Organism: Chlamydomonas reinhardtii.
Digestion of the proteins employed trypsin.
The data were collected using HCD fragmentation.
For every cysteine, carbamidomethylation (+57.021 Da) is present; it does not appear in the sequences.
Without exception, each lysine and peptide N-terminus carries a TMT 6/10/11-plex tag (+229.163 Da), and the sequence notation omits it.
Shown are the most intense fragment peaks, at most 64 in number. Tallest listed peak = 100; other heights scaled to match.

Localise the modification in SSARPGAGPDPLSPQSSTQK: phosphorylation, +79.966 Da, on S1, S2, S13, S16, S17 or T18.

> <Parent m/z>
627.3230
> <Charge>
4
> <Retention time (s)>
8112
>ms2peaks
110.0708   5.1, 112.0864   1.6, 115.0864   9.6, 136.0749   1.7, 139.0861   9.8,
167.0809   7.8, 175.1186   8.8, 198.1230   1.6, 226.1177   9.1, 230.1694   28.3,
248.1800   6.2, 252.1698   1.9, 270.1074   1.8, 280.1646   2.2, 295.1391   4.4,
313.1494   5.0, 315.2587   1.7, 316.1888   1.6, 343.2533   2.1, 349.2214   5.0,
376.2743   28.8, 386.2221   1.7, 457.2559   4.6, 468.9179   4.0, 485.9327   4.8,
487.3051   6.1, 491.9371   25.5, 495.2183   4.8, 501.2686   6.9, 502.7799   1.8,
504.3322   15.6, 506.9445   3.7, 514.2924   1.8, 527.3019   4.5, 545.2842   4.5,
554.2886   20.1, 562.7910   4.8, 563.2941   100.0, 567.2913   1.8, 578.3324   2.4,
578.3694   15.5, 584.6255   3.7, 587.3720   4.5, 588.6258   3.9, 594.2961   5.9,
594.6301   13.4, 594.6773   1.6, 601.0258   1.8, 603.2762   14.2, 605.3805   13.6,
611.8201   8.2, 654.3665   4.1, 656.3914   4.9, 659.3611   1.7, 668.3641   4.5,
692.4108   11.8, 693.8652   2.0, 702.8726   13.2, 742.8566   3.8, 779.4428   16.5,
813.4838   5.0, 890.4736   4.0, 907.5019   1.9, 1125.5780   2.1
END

Evidence: y7++ at 502.7799, y5 at 779.4428 and y6 at 907.5019. Fits S13. Does not fit S16. Evidence: y4 at 692.4108, y5 at 779.4428 and y6 at 907.5019. Fits S13. Does not fit S17. Judged by y3 at 605.3805, y4 at 692.4108 and y5 at 779.4428, the fit is to S13 and not to T18. The site is S13, that is, SSARPGAGPDPLS[Phospho]PQSSTQK.

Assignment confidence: almost certain
Ion assignments:
112.09 → immonium R-NH3
198.12 → PQ-CO internal
226.12 → PQ internal
230.17 → tag ion
270.11 → GPD internal
295.14 → PQS-H2O internal
313.15 → PQS internal
316.19 → b4++
376.27 → y1
386.22 → b2-H2O
457.26 → b8++
487.31 → y2-NH3
495.22 → PGAGPD internal
502.78 → y7++
504.33 → y2
554.29 → b10-H2O++
563.29 → b10++
587.37 → y3-H2O
605.38 → y3
611.82 → b11++
659.36 → b12-H2O++
668.36 → b12++
692.41 → y4
702.87 → b13-H3PO4++
742.86 → b13-H2O++
779.44 → y5
890.47 → y6-NH3
907.50 → y6
1125.58 → b10